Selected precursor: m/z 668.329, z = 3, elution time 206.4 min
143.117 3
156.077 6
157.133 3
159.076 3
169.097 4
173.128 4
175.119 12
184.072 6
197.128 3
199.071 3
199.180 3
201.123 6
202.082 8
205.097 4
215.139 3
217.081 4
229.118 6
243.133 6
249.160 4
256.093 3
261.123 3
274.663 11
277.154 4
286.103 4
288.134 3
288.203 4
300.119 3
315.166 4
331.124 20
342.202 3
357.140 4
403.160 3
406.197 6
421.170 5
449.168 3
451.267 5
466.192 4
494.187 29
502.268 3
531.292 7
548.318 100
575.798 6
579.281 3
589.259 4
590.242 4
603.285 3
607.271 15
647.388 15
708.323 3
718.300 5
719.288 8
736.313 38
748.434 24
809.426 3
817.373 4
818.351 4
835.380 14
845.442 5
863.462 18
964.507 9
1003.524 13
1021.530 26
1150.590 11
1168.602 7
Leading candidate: [+57.0215]-SGEYLEVFGTDTVPYLR
Probability correct: 75%
Neutral mass: 2001.965 Da
Fragment annotation: y4 548.318; b6 736.313; b4 494.187; y9 1021.530; y6 748.434; b3 331.124; y7 863.462; y5 647.388; b5 607.271; b7 835.380; y9-H2O 1003.524; y1 175.119; y10-H2O 1150.590; y4²⁺ 274.663; y8 964.507; b2 202.082; y10 1168.602; y4-NH3 531.292; b2-H2O 184.072; int. TV 201.123; int. LE 243.133; y10-H2O²⁺ 575.798; int. EV 229.118; int. EYL 406.197; y3 451.267; int. FGTD 421.170; y7-H2O 845.442; b6-H2O 718.300; y2 288.203; a4 466.192; int. FG 205.097; int. TV-CO 173.128; int. YL 277.154; int. YL-CO 249.160; int. TD 217.081; b5-H2O 589.259; b7-H2O 817.373; int. TD-H2O 199.071; int. LE-CO 215.139; y9-H2O²⁺ 502.268; int. GT 159.076; int. LEV 342.202; int. PY 261.123; a5 579.281; int. VP 197.128; a6 708.323

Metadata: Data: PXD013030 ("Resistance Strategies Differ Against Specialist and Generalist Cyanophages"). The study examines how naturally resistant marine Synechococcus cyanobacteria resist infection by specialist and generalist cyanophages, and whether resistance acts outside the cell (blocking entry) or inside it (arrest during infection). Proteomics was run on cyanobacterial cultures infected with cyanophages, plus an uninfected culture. Recorded for this sample: organism: Synechococcus; treatment: uninfected. Digest: trypsin. MS2 spectra: HCD, acquired on Q Exactive.